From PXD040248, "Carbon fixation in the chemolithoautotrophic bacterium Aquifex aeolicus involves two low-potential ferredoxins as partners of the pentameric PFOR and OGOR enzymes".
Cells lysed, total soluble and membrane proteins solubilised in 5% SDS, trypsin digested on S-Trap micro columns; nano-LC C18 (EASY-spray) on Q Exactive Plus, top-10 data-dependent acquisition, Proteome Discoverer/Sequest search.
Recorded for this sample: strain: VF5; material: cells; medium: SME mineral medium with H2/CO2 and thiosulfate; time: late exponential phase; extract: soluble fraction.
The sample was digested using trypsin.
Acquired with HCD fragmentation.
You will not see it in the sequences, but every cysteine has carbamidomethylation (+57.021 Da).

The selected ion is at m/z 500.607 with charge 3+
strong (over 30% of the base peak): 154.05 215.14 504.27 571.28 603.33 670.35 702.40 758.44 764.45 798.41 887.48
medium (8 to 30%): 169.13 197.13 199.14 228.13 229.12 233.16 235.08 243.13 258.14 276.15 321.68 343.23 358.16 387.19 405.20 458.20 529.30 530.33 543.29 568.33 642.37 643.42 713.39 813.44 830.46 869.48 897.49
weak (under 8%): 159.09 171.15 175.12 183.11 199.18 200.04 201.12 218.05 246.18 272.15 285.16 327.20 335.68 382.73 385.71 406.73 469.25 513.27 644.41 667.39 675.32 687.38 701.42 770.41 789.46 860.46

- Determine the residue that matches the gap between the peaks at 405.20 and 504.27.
  The two peaks differ by 99.07; this matches valine (V), residue mass 99.07.

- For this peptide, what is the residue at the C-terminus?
  K (lysine).

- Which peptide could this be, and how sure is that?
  {"DREGIVQVVVEEK": "99%"}

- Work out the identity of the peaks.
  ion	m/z
y2	276.15
y3	405.20
y4	504.27
y5	603.33
y6	702.40
y7	830.46
b4	458.20
b5	571.28
b6	670.35
b6^2+	335.68
b7	798.41
b8	897.49
y2-18	258.14
y3-18	387.19
y7-17	813.44
y7-18^2+	406.73
a5	543.29
a7	770.41
VQV internal	327.20
VEE internal	358.16
Probably co-isolated: LKEAAEAFLGEPVK (3+, m/z 501.28): y2 246.18, y3 343.23, y5 529.30, b7 713.39, y7 789.46, b8 860.46